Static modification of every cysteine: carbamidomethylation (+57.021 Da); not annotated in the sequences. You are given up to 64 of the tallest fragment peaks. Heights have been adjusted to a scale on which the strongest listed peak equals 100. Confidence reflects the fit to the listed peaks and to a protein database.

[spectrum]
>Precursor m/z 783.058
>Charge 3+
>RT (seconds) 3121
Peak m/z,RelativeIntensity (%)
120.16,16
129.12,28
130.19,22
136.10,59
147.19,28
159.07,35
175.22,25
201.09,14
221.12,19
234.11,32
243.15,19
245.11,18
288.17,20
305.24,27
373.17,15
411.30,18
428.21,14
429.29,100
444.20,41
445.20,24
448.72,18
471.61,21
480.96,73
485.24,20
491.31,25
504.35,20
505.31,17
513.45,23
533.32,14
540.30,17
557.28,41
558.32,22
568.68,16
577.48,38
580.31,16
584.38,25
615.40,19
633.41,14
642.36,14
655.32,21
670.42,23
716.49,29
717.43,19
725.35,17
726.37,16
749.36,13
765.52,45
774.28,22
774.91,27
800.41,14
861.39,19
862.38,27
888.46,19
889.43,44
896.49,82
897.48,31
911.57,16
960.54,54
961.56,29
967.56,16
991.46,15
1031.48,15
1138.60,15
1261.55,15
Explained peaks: 175.22 -> y1, 288.17 -> y2, 615.40 -> y6, 716.49 -> y7, 960.54 -> y9, 480.96 -> y9++, 1031.48 -> y10, 485.24 -> b4, 243.15 -> b4++, 584.38 -> b5, 655.32 -> b6, 911.57 -> b9, 513.45 -> b10++, 577.48 -> b11++, 540.30 -> y5-H2O, 765.52 -> b7-H2O, 136.10 -> imm Y, 961.56 -> y9 13C
Leading candidate: LAYHVAQGANQYAPM(ox)TGAQALR
How sure: very strong, 99%
Mods: oxidation on M15 | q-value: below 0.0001 | Measured neutral mass: 2346.152 Da

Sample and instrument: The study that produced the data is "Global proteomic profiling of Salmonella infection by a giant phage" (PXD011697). The digest was prepared with trypsin. Acquisition was done on Orbitrap Fusion Lumos. Fragment tolerance: 0.5 m/z.